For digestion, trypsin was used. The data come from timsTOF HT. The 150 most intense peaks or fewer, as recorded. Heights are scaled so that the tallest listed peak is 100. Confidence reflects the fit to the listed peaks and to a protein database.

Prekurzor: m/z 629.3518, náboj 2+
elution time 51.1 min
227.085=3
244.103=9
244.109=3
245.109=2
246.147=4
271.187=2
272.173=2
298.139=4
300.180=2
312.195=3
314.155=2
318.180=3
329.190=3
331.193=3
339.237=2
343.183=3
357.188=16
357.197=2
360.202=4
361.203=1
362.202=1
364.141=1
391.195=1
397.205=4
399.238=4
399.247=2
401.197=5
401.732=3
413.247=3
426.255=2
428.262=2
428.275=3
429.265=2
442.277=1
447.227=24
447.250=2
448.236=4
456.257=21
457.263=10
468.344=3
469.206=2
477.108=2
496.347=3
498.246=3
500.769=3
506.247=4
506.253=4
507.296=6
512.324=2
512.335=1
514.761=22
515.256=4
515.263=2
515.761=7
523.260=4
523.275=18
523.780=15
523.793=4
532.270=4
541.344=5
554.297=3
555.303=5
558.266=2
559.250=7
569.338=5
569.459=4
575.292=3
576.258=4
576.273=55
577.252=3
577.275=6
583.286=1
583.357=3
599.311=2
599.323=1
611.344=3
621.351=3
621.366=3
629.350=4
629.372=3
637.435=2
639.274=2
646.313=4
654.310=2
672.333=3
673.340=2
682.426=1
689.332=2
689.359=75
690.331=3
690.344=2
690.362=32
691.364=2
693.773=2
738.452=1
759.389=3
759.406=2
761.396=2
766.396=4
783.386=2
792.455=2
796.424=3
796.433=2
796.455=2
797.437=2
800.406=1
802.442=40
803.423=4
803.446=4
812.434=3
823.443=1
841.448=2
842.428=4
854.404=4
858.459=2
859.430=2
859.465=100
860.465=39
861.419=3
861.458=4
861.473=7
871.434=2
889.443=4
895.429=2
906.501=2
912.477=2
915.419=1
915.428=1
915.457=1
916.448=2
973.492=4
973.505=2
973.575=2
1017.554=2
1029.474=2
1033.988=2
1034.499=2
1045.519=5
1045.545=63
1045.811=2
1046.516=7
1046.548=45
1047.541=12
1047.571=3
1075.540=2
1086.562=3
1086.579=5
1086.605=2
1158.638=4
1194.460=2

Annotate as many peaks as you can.
y3 +NAR = 360.202, y4 +S = 447.227, y5 +E = 576.273, y6 +L = 689.359, y7 +L = 802.442, y7^2+ = 401.732, y8 +G = 859.465, y9 +W = 1045.545, y9^2+ = 523.275, y10 +I = 1158.638, b3 +VIW = 399.238, b4 +G = 456.257, b5 +L = 569.338, b6 +L = 682.426, y5-H2O = 558.266, y5-NH3 = 559.250, y6-NH3 = 672.333, y8-H2O = 841.448, y8-NH3 = 842.428, y9-NH3^2+ = 514.761, a4 = 428.262, precursor^2+ = 629.350, internal WG = 244.109, y3 isotope = 361.203, b4 isotope = 457.263, y9-NH3^2+ isotope = 515.263, y9^2+ isotope = 523.780, y5 isotope = 577.275, y6-NH3 isotope = 673.340, y6 isotope = 690.362, y6 2nd isotope = 691.364, y7 isotope = 803.446, y8 isotope = 860.465, y8 2nd isotope = 861.473, y9 isotope = 1046.548

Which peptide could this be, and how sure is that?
{"VIWGLLESNAR": 0.99}

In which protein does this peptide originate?
threonine--tRNA ligase (NEF87_001418, A0ABY6HNP2), residues 536 to 546.

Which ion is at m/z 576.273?
The peak at m/z 576.273 belongs to y5, i.e. the last 5 residues (ESNAR), charge 1+.

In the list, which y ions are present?
y3, y4, y5, y6, y7, y8, y9 and y10.